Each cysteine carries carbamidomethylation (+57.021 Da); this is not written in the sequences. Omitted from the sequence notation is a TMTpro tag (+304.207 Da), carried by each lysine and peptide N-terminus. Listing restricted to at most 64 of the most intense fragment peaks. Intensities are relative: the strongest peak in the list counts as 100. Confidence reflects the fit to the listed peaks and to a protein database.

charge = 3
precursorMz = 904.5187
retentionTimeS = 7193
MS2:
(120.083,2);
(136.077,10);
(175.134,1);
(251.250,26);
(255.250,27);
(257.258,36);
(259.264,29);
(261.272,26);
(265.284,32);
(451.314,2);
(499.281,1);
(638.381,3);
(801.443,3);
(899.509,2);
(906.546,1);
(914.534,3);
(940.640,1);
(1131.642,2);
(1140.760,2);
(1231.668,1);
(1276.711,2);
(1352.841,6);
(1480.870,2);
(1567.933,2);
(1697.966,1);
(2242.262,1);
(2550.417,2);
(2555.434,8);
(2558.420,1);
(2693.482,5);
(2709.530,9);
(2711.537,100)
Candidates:
1. FSVYITESQPDLSGKK, 90%
PTMs: only the fixed ones
Share of listed intensity explained: 40%
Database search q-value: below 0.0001
Protein match: Translation initiation factor eIF2B subunit alpha (Eif2b1, A0A8C2MXF7)
Neutral mass: 2710.534 Da
Matched peaks:
120.083  immonium F
136.077  immonium Y
451.314  y1
638.381  b3
801.443  b4
899.509  y11^2
914.534  b5
940.640  y3
1140.760  y5
1231.668  b8
1352.841  y7
1480.870  y8
1567.933  y9
2242.262  y15-H2O
2711.537  parent

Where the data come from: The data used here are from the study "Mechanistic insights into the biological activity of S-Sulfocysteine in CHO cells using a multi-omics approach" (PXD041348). The origin of the sample is Cricetulus griseus. The sample: run type: fraction series; strain: CHO-K1 GS; material: cells; extract: tryptic peptides, high pH reversed-phase fraction; fraction: fraction 4. Cleavage enzyme: trypsin. Instrument | timsTOF Pro.